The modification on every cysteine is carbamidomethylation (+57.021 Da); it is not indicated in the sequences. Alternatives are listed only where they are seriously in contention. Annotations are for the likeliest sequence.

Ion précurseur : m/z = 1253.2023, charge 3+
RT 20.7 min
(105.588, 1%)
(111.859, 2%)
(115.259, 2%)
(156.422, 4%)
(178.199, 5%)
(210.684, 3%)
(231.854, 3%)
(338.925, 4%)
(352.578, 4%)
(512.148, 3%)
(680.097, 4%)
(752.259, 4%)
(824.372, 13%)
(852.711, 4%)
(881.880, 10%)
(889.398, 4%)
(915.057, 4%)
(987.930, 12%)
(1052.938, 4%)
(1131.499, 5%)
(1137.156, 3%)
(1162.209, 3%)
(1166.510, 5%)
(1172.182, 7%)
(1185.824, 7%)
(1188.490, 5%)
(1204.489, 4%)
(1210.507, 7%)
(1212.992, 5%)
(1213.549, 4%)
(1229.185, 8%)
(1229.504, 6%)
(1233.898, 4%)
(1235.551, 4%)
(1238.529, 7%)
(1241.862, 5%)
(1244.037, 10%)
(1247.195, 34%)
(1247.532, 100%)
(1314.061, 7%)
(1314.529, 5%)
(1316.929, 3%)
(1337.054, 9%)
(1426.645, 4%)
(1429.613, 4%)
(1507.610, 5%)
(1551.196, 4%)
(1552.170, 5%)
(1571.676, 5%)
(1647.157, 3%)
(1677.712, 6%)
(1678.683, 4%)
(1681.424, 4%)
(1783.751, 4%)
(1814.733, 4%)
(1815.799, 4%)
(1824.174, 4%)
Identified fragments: 1131.499 y10, 824.372 y15^2+, 881.880 y16^2+ +D, 987.930 y18^2+ +PD, 1166.510 y21^2+ +EVE, 1337.054 y24^2+ +PED, 1429.613 y26^2+ +GK, 1172.182 y32^3+, 1783.751 b16, 1314.061 b24^2+, 1507.610 b27^2+ +EEE, 1571.676 b28^2+ +K, 1677.712 b30^2+ +PD, 1229.504 y11-17, 1204.489 b22-17^2+, 1247.195 precursor-18^3+, 1247.532 precursor-17^3+
Interpretation: NEGNLENEGKPEDEVEPDDEGKSDEEEKPDAEGK
How sure: 90%
Mass error: -0.8 ppm
Matched intensity: 58%
Precursor neutral mass: 3756.585 Da
Order not shown by the fragments: N1-E2, G3-E8, G9-K10, P11-D13, E14-E16, P17-D18, E20-D24, P29-D30, A31-K34

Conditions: Frag. method: HCD. No biological sample was used; the peptides were synthesised.